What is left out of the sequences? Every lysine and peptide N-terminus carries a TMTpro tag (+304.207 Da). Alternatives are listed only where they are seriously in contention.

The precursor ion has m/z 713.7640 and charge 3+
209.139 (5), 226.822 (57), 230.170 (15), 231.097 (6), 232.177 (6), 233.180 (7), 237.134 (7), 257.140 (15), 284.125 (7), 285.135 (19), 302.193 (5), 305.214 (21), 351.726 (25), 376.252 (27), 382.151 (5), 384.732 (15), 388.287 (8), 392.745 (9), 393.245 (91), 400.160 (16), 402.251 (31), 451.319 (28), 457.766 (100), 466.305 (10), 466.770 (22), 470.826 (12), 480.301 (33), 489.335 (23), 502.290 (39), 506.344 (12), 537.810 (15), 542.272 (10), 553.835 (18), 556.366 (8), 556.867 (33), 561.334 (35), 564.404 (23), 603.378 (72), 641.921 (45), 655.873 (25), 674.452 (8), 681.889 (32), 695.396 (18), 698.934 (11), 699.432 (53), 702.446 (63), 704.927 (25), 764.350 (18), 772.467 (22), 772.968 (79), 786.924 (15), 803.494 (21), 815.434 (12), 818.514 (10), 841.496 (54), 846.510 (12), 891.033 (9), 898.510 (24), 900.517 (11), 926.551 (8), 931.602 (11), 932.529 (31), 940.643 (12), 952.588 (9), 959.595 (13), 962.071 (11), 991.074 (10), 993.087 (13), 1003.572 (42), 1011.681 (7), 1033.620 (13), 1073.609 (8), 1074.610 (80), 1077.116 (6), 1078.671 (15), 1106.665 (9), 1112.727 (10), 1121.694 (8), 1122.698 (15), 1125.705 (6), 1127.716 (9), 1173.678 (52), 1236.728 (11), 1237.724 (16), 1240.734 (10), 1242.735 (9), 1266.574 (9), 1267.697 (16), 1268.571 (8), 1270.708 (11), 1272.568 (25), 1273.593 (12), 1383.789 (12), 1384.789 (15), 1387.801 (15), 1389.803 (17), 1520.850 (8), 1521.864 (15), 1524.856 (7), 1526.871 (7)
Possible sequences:
1. RQTGVIFPADSVKL (probable, 90%)
Mods: only the fixed ones | Formula: C85[13C]14H165N21[15N]4O26 | Share of listed intensity explained: 9% | Bond coverage: 5 of 13 | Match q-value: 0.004 | Precursor neutral mass: 2138.270 Da
Labelled peaks: 305.214 is cleaved tag, 480.301 is b6^2+, 553.835 is b7^2+, 564.404 is y2, 695.396 is b10^2+, 818.514 is a5, 846.510 is b5, 931.602 is a6, 959.595 is b6, 1033.620 is y7, 1078.671 is a7, 1106.665 is b7
Probable co-eluting peptide: ALNVTEAAVHFDGITAGKK (4+, m/z 714.42): 451.319 is y1, 489.335 is b2, 603.378 is b3, 702.446 is b4, 803.494 is b5, 940.643 is y3, 1003.572 is b7, 1011.681 is y4, 1074.610 is b8, 1112.727 is y5, 1173.678 is b9

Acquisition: The enzyme used for digestion was trypsin. The measurements were made on Orbitrap Fusion Lumos.